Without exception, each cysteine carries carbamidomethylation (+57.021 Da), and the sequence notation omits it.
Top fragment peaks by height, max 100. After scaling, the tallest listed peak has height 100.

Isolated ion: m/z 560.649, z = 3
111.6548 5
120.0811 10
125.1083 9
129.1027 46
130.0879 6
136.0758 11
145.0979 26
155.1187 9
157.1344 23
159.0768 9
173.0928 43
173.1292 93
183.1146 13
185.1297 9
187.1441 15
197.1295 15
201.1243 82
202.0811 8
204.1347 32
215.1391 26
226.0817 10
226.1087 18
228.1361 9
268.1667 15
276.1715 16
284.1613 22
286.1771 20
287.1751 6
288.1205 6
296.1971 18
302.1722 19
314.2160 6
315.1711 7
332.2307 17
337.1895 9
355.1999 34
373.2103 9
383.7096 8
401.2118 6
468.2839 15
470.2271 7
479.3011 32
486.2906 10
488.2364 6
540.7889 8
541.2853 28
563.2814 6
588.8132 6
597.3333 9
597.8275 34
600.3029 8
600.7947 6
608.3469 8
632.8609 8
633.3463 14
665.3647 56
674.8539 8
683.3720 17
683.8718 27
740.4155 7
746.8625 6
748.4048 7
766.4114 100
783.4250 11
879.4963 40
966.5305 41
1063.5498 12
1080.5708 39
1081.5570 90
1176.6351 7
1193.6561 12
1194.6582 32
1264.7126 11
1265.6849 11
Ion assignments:
204.1347 y2
332.2307 y3
479.3011 y4
608.3469 y5
665.3647 y6
766.4114 y7
383.7096 y7++
879.4963 y8
966.5305 y9
1081.5570 y10
541.2853 y10++
1194.6582 y11
597.8275 y11++
1265.6849 y12
633.3463 y12++
683.8718 y13++
740.4155 y14++
201.1243 b2
486.2906 b5
129.1027 y1-H2O
130.0879 y1-NH3
748.4048 y7-H2O
1063.5498 y10-H2O
1176.6351 y11-H2O
588.8132 y11-H2O++
674.8539 y13-H2O++
183.1146 b2-H2O
296.1971 b3-H2O
468.2839 b5-H2O
783.4250 b8-H2O
173.1292 a2
145.0979 internal TA-CO
157.1344 internal AL-CO
159.0768 internal TG
173.0928 internal TA
185.1297 internal AL
187.1441 internal IT-CO
197.1295 internal IT-H2O
215.1391 internal IT
268.1667 internal ITA-H2O
276.1715 internal FK
284.1613 internal SIT-H2O
286.1771 internal ITA
288.1205 internal TGE
302.1722 internal SIT
373.2103 internal SITA
120.0811 imm F
Possible identities:
1) LSITALN(deam)SLTGEFKGK 98%
Matched intensity: 80%
Backbone bonds with an ion: 13 of 15
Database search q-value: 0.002
Protein match: Creatine kinase M-type (CKM, A0A6J0T6F6)
Taxon: Pogona vitticeps
Order taken from the database: L1-S2, G15-K16

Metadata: The study covers Anolis carolinensis and Pogona vitticeps. Sample conditions: material: back skin. The digesting enzyme was trypsin. For these measurements the instrument was Orbitrap Exploris 480 and fragmentation was done by HCD.